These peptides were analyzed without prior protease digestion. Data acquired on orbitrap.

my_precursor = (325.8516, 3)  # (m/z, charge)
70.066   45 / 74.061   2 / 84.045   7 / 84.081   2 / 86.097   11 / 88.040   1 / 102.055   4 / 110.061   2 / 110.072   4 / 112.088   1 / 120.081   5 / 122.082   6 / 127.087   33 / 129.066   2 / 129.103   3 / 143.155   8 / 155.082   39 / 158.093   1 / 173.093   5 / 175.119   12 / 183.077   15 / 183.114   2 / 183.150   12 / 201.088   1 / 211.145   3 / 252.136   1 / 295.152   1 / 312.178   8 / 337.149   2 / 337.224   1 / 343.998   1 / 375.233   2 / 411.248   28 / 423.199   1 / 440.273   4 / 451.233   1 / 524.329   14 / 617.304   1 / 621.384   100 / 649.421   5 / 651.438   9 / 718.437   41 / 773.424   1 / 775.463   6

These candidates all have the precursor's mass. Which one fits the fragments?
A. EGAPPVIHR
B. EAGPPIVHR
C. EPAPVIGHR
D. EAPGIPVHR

EAGPPIVHR, option B.

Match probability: 0.99
What each peak is: imm(P) at 70.066 | imm(E-H2O) at 84.045 | imm(L/I) at 86.097 | a1 at 102.055 | imm(H) at 110.072 | imm(R-NH3) at 112.088 | int. GP-CO at 127.087 | int. AG at 129.066 | int. GP at 155.082 | y1-NH3 at 158.093 | a2 at 173.093 | y1 at 175.119 | b2-H2O at 183.077 | int. PI-CO at 183.150 | b2 at 201.088 | int. PI at 211.145 | int. GPP at 252.136 | y2-NH3 at 295.152 | y2 at 312.178 | b4-H2O at 337.149 | y3 at 411.248 | y4 at 524.329 | y5 at 621.384 | y6 at 718.437 | y7 at 775.463